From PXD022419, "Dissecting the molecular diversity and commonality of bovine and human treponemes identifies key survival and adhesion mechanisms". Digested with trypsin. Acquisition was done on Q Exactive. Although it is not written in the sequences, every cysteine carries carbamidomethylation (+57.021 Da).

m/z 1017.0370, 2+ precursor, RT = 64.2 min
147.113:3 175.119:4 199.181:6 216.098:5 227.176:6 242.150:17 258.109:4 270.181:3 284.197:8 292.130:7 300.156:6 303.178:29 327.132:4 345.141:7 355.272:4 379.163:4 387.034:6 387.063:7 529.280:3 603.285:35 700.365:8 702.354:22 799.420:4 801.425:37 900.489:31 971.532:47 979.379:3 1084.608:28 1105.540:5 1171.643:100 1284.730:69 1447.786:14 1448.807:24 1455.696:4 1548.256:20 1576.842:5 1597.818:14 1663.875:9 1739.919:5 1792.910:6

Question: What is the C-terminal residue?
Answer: R, that is, arginine.

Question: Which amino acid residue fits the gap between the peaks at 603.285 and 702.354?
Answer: Gap of 99.069 observed, consistent with residue mass 99.068 for valine (V).

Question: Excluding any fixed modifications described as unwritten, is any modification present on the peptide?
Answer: Modifications to report: none.

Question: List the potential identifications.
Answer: LQESQYISLAVVVGQDQR
Est. probability: 99%

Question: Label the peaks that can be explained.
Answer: y11 at 1171.64 | y12 at 1284.73 | y9 at 971.53 | y7 at 801.43 | y5 at 603.29 | y8 at 900.49 | y2 at 303.18 | y10 at 1084.61 | y6 at 702.35 | b2 at 242.15 | y13 at 1447.79 | int. LAV at 284.20 | int. QES at 345.14 | int. QY at 292.13 | int. SQ at 216.10 | int. SQY at 379.16 | int. QE at 258.11 | int. QES-H2O at 327.13 | y1 at 175.12 | int. AVV at 270.18

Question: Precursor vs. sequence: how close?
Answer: Error +0.3 ppm vs. calculated m/z 1017.0367.

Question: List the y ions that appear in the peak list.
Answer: y1, y2, y5, y6, y7, y8, y9, y10, y11, y12 and y13.

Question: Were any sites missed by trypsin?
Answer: There are none.